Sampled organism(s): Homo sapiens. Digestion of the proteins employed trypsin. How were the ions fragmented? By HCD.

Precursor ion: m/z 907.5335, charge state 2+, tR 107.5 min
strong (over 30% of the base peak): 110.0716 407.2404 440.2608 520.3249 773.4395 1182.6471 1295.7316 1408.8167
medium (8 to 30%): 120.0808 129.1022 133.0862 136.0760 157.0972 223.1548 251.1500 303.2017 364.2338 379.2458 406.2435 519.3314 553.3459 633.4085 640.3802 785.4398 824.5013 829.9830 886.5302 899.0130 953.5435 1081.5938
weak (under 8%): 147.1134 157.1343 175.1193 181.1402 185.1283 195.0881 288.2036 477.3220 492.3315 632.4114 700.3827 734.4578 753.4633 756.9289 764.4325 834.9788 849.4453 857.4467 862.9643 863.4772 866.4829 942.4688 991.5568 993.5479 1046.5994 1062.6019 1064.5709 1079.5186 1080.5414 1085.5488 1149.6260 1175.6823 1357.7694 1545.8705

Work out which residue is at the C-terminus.
That is lysine (K).

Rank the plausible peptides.
[Acetyl]-ILHLLTQEALSIHGVK (0.99)

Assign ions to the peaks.
110.07 = Imm-H, 129.10 = y1-H2O+, 147.11 = y1+, 157.10 = GV internal, 157.13 = AL-CO internal, 185.13 = AL internal, 195.09 = HG internal, 223.15 = LH-CO internal, 251.15 = LH internal, 303.20 = y3+, 364.23 = LHL internal, 406.24 = b3+, 407.24 = IHGV internal, 440.26 = y4+, 477.32 = LHLL internal, 519.33 = b4+, 553.35 = y5+, 632.41 = b5+, 640.38 = y6+, 753.46 = y7+, 764.43 = y14-H2O++, 773.44 = y14++, 824.50 = y8+, 829.98 = y15++, 899.01 = precursor-NH3++, 953.54 = y9+, 1064.57 = y10-NH3+, 1081.59 = y10+, 1182.65 = y11+, 1295.73 = y12+, 1357.77 = b12-NH3+, 1408.82 = y13+, 1545.87 = y14+

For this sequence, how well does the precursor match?
Calculated m/z: 907.5304; error: +3.5 ppm.

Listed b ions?
b3, b4 and b5.

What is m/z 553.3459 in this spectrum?
m/z 553.3459 = y5+; the last 5 residues (IHGVK), charge 1+.

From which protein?
Delta-1-pyrroline-5-carboxylate synthase (ALDH18A1, P54886), residues 515 to 530.